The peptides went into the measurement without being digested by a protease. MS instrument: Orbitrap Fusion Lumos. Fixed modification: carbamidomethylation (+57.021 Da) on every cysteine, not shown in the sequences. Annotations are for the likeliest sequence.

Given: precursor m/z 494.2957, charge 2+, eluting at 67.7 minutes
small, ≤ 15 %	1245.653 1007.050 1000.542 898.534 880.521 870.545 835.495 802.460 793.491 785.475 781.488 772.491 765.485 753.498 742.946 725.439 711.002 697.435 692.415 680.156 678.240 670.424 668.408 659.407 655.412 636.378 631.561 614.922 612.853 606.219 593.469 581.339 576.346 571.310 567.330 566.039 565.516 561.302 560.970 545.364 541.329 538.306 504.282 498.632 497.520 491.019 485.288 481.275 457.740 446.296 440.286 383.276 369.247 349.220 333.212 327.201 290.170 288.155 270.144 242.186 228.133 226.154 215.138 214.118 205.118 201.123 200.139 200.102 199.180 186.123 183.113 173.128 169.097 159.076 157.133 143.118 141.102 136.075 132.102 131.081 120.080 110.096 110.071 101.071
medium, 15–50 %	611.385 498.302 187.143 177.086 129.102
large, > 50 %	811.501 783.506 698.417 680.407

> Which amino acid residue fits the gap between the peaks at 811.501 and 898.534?
Here the gap is 87.033, a match for serine (S) with its residue mass of 87.032.

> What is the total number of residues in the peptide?
Residue count: 9.

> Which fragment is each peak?
159.08 y2-H2O; 173.13 int(IS-CO); 177.09 y2; 183.11 int(IS-H2O); 201.12 int(IS); 270.14 int(SIS-H2O); 288.16 int(SIS); 290.17 y3; 383.28 b3; 481.28 b4-NH3; 485.29 p-H2O++; 498.30 b4; 611.39 b5; 670.42 a6; 680.41 b6-H2O; 698.42 b6; 783.51 a7; 793.49 b7-H2O; 811.50 b7; 880.52 b8-H2O; 898.53 b8

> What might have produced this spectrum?
- RLLDISISA 0.99

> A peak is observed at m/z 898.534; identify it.
Ion: b8. m/z: 898.534. Corresponds to the first 8 residues (RLLDISIS), charge 1+.

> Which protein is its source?
AT-rich interactive domain-containing protein 1B (ARID1B, Q8NFD5, Homo sapiens), residues 2291 to 2299.